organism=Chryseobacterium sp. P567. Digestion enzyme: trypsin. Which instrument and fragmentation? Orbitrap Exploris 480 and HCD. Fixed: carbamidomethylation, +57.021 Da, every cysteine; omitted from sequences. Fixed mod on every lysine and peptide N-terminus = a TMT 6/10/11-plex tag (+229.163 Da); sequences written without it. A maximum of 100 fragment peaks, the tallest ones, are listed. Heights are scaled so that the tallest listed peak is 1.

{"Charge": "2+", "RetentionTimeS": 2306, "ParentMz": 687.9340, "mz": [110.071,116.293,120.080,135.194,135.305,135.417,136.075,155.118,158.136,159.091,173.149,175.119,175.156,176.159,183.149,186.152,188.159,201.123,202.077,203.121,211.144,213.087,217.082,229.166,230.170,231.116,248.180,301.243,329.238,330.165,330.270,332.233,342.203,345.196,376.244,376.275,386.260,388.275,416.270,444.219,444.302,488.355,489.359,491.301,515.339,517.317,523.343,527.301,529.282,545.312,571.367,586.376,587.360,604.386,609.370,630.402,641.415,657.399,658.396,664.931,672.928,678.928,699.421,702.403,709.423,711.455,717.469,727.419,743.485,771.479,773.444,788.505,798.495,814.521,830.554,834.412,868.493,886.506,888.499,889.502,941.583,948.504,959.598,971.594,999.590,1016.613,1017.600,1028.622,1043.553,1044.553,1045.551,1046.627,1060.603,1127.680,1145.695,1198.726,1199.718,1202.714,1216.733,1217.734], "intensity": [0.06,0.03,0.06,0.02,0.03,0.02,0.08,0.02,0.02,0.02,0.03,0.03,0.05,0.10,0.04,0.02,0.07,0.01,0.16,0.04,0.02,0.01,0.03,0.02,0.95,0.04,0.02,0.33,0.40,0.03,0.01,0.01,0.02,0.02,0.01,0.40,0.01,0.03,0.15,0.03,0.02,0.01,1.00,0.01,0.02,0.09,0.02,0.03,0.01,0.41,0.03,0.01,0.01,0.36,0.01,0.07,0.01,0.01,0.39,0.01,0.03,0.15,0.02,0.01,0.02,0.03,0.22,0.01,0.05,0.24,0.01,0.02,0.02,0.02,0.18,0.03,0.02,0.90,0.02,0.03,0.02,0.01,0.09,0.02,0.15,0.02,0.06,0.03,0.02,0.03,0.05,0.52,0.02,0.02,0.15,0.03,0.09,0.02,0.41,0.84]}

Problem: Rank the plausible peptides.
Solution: VSELIDLK
Confidence in the match: near certain

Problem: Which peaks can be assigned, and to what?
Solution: 217.08 internal SE, 230.17 intact tag, 301.24 a1, 329.24 b1, 330.17 internal SEL, 342.20 internal LID, 376.28 y1, 388.28 a2, 416.27 b2, 489.36 y2, 517.32 a3, 527.30 b3-18, 545.31 b3, 586.38 y3-18, 587.36 y3-17, 604.39 y3, 630.40 a4, 658.40 b4, 678.93 precursor-18^2, 717.47 y4, 743.49 a5, 771.48 b5, 830.55 y5, 868.49 b6-18, 886.51 b6, 941.58 y6-18, 959.60 y6, 971.59 a7, 999.59 b7, 1028.62 y7-18, 1046.63 y7